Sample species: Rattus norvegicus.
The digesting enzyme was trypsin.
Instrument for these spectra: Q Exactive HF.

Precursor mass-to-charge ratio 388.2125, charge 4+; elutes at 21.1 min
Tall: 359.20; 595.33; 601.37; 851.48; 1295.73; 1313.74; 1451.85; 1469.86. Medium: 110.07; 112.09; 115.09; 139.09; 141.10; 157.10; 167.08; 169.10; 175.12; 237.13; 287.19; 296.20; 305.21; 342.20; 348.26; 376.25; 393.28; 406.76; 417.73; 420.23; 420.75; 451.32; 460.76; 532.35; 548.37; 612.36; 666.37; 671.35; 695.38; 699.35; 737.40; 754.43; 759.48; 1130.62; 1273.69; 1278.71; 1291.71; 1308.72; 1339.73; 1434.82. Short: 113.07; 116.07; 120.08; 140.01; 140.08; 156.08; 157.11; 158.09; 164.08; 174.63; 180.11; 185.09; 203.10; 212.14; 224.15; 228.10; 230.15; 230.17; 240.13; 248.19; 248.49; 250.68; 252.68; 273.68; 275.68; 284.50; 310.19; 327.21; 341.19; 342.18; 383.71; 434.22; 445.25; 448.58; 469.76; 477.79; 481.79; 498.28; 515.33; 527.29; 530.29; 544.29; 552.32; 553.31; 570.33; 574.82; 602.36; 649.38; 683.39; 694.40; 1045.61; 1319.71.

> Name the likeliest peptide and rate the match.
[+304.2071]-ARS[+79.9663]PAAPRPSR 0.99

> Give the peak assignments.
  175.12 y1
  359.20 y3
  180.11 y3^2
  612.36 y5
  683.39 y6
  342.20 y6^2
  754.43 y7
  851.48 y8
  284.50 y8^3
  376.25 b1
  532.35 b2
  699.35 b3
  434.22 b5^2
  157.11 y1-H2O
  158.09 y1-NH3
  341.19 y3-H2O
  342.18 y3-NH3
  498.28 y4-NH3
  595.33 y5-NH3
  666.37 y6-NH3
  737.40 y7-NH3
  417.73 y8-NH3^2
  460.76 y9-H3PO4^2
  515.33 b2-NH3
  601.37 b3-H3PO4
  420.75 b6-H3PO4^2
  348.26 a1
  671.35 a3
  383.71 precursor-H2O^4
  240.13 int(PAA)
  112.09 immonium R-NH3
  305.21 cleaved tag

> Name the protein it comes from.
Growth arrest-specific 2 like 1 (Predicted), isoform CRA_b (Gas2l1, A6IKK5), residues 480 to 490.

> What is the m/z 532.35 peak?
Ion b2 is the peak at m/z 532.35: the first 2 residues (AR), charge 1+.

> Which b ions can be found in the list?
b1, b2, b3 and b5.

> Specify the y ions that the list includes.
y1, y3, y5, y6, y7 and y8.